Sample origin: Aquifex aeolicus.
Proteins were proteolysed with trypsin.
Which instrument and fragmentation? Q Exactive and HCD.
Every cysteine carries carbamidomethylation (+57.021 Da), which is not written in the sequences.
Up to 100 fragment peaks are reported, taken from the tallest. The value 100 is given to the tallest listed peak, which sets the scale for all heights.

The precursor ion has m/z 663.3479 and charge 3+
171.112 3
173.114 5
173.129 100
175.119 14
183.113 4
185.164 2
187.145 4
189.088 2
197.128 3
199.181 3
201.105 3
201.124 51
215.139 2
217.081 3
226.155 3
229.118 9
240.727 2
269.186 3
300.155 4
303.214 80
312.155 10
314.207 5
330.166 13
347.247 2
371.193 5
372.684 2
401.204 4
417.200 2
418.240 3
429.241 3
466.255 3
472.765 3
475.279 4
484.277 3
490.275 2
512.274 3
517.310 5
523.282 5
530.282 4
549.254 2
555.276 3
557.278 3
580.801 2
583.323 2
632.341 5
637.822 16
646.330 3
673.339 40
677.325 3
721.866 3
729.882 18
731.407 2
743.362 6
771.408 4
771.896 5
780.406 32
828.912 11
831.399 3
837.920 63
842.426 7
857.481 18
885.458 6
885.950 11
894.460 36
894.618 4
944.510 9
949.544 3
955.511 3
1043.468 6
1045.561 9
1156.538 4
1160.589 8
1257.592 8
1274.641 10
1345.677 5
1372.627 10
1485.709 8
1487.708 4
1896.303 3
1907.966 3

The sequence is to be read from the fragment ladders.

Precursor (3+) at m/z 663.3479: neutral mass 1987.022 Da.

y ladder as read from the C-terminus, with water plus a proton (19.018) as the base:
y1 175.119: +156.101 = R
y2 303.214: +128.095 = K
y3 418.240: +115.026 = D
y4 517.310: +99.070 = V
y5 632.341: +115.031 = D
y7 857.481: +225.140 = possibly K + P
y8 944.510: +87.029 = S
y9 1045.561: +101.051 = T
y10 1160.589: +115.028 = D
y11 1274.641: +114.052 = N
y12 1345.677: +71.036 = A
Gap between the last y ion and the whole peptide (MH+): 642.35 = a gap, not read here

We read the b series from the N-terminus, starting from a proton (1.007):
b2 201.124: +200.117 = possibly L/I + S, or T + V
b3 314.207: +113.083 = L/I
b4 429.241: +115.034 = D
b5 530.282: +101.041 = T

Between the cleavages of b 530.282 and y 1345.677, by the precursor mass: 113.08 = L/I

Reading, N- to C-terminus: <gap 200.117>LDTLANDTS<gap 225.140>DVDKR (unresolved stretches are given as masses). L = Leu or Ile.

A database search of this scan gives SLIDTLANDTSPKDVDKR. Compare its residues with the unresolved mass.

The gap of 200.117 is SL, calculated 200.116.
The gap of 225.140 is PK, calculated 225.148.
Peptide mass: 1987.022 Da (calculated).

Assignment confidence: secure, 99%
Ions assigned:
173.13 → a2+
175.12 → y1+
183.11 → b2-H2O+
187.15 → internal TL-CO
189.09 → internal TS
197.13 → internal TL-H2O
201.12 → b2+
215.14 → internal TL
217.08 → internal DT
226.16 → internal PK
229.12 → internal ID
303.21 → y2+
312.16 → internal IDT-H2O
314.21 → b3+
330.17 → internal IDT
401.20 → internal DTLA
418.24 → y3+
429.24 → b4+
472.77 → y8++
512.27 → b5-H2O+
517.31 → y4+
523.28 → y9++
530.28 → b5+
555.28 → internal PKDVD
580.80 → y10++
632.34 → y5+
637.82 → y11++
673.34 → y12++
729.88 → y13++
771.41 → y14-H2O++
771.90 → y14-NH3++
780.41 → y14++
828.91 → y15-H2O++
837.92 → y15++
857.48 → y7+
885.46 → y16-H2O++
885.95 → y16-NH3++
894.46 → y16++
944.51 → y8+
1045.56 → y9+
1160.59 → y10+
1257.59 → y11-NH3+
1274.64 → y11+
1345.68 → y12+